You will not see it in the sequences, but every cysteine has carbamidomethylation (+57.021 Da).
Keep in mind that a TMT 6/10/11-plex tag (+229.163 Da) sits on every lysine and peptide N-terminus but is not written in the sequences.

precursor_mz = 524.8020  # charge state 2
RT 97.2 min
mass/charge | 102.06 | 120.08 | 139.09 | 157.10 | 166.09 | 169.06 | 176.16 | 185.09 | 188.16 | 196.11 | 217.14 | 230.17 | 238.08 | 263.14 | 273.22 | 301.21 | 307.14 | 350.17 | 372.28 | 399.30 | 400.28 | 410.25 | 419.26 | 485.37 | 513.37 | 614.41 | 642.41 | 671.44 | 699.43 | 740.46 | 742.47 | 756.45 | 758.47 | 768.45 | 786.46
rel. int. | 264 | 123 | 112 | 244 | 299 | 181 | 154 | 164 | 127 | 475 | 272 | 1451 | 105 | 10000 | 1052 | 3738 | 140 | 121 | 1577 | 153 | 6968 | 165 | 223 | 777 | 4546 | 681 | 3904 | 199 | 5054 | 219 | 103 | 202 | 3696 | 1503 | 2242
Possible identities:
  AVIEGSPF, 99%
Modified residues: only the fixed ones
Formula: C46[13C]4H78N9[15N]O14
Monoisotopic mass: 1047.5804 Da
Bond coverage: 7 of 7
Protein match: Pyridoxamine 5'-phosphate oxidase-related FMN-binding (Dhaf_0013, B8FXX7)
Location: 9-16
Organism: Desulfitobacterium hafniense
Cleavage: one end was not made by the enzyme
Stretches of unproven order: none
Ions assigned:
102.06  immonium E
120.08  immonium F
157.10  internal-SP-CO
166.09  y1+
185.09  internal-SP
230.17  cleaved tag
263.14  y2+
273.22  a1+
301.21  b1+
350.17  y3+
372.28  a2+
400.28  b2+
485.37  a3+
513.37  b3+
614.41  a4+
642.41  b4+
671.44  a5+
699.43  b5+
758.47  a6+
768.45  b6-H2O+
786.46  b6+

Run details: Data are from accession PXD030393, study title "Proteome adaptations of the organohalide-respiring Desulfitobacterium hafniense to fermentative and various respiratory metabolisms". The analysed material came from Desulfitobacterium hafniense DCB-2. Conditions of this sample: strain: DCB-2; material: cells; extract: OFF-Gel peptide fraction; fraction: 01. The digesting enzyme was trypsin. Which instrument and fragmentation? Orbitrap Fusion Lumos and HCD.